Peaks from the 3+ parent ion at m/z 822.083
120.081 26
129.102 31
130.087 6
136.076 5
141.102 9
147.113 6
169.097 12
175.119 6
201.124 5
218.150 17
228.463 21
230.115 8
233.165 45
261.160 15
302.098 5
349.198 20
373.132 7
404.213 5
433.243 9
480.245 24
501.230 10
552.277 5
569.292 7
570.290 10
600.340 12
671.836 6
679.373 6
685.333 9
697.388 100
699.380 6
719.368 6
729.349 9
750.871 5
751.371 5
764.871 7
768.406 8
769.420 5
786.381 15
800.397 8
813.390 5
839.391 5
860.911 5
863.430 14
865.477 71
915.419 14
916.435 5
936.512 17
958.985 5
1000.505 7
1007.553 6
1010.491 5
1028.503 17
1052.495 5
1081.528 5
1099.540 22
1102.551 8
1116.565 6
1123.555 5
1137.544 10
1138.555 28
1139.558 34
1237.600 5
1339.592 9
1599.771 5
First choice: FIESAHTELAKDDAAPAPPVADAK
ID confidence: high
Mods: none
Chemical formula: C109H170N28O37
Monoisotopic mass: 2463.2282 Da
Matched intensity: 71%
Cleavages seen: 17 of 23
Protein match: A-kinase anchor protein 1, mitochondrial (AKAP1, Q92667)
Location: 271-294
Measured neutral mass: 2463.227 Da
Interpreted peaks: 147.113 y(1), 218.150 y(2), 404.213 y(4), 600.340 y(6), 697.388 y(7), 349.198 y(7)(2+), 865.477 y(9), 433.243 y(9)(2+), 936.512 y(10), 1007.553 y(11), 1237.600 y(13), 958.985 y(19)(2+), 1102.551 y(22)(2+), 261.160 b(2), 685.333 b(6), 786.381 b(7), 915.419 b(8), 1028.503 b(9), 1099.540 b(10), 671.836 b(12)(2+), 729.349 b(13)(2+), 764.871 b(14)(2+), 1599.771 b(15), 800.397 b(15)(2+), 129.102 y(1)-18, 130.087 y(1)-17, 201.124 y(2)-17, 679.373 y(7)-18, 1010.491 b(9)-18, 1081.528 b(10)-18, 233.165 a(2), 1000.505 a(9), 141.102 internal AP-28, 169.097 internal AP, 302.098 internal DDA, 480.245 internal PPVAD, 120.081 imm. F

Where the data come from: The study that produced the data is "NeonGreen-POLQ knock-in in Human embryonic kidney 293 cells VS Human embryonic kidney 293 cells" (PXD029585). The material is from Homo sapiens. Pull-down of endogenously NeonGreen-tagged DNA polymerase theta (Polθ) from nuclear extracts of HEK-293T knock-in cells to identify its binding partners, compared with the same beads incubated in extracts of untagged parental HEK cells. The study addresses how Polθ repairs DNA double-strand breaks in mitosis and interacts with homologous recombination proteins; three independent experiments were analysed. Sample details: strain: HEK-293T; material: nuclear extract; extract: mNeonGreen-Trap immunoprecipitation. The protein sample was treated with trypsin for digestion. Run on Orbitrap Exploris 480, fragmented with HCD.